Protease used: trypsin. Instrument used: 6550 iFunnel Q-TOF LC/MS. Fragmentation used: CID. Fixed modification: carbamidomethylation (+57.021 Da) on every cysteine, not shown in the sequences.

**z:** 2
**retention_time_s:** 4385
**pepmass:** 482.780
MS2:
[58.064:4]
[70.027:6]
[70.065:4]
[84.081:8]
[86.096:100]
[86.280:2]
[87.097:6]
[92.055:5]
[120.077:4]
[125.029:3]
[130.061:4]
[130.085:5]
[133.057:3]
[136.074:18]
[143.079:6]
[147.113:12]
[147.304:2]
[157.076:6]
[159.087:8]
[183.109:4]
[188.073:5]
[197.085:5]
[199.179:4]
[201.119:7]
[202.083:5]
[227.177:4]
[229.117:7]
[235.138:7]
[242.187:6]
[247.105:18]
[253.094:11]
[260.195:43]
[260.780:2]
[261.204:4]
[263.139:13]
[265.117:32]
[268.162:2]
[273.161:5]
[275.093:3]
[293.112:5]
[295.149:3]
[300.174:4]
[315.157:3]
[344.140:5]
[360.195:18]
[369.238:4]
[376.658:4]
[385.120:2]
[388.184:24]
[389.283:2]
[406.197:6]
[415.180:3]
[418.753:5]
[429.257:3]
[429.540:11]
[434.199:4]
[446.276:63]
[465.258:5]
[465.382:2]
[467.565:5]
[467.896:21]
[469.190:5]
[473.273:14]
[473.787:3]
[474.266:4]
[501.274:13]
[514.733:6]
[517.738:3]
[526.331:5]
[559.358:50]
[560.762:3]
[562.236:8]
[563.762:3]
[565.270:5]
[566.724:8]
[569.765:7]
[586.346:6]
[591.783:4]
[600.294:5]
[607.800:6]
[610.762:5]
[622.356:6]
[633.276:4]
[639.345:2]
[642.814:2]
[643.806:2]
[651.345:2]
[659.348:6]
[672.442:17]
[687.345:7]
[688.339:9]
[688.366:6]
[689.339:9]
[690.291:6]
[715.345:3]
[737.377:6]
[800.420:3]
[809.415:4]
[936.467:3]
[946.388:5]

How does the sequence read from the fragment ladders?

The precursor sits at m/z 482.780 with charge 2+, so the neutral mass is 963.545 Da.

y series, read from the C-terminus, beginning at water plus a proton (19.018):
y1 147.113: +128.095 = K
y2 260.195: +113.082 = L/I
y3 446.276: +186.081 = W
y4 559.358: +113.082 = L/I
y5 672.442: +113.084 = L/I
Delta (MH+ - last y): 292.11 = a gap (could be E + Y, in either order)

b ions read from the N-terminal end; the starting point is a proton (1.007):
b2 293.112: +292.105 = a gap (could be E + Y, in either order)
b3 406.197: +113.085 = L/I

Combined: [gap 292.105]LLWLK. These steps give only the mass of each gap. Read L as L or I.

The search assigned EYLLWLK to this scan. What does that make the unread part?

292.105: EY, 292.106 by calculation
Total: 963.543 Da calculated, 963.545 Da from the precursor.

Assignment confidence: 98%
Annotated peaks: Imm-K-NH3 at 84.081 | Imm-L/I at 86.096 | y1-NH3 at 130.085 | Imm-Y at 136.074 | y1 at 147.113 | y2-H2O at 242.187 | y2 at 260.195 | a2 at 265.117 | b2 at 293.112 | b3-H2O at 388.184 | b3 at 406.197 | y3-NH3 at 429.257 | y3 at 446.276 | p-NH3++ at 474.266 | b4-H2O at 501.274 | y4 at 559.358 | y5 at 672.442 | b5-H2O at 687.345 | b6-H2O at 800.420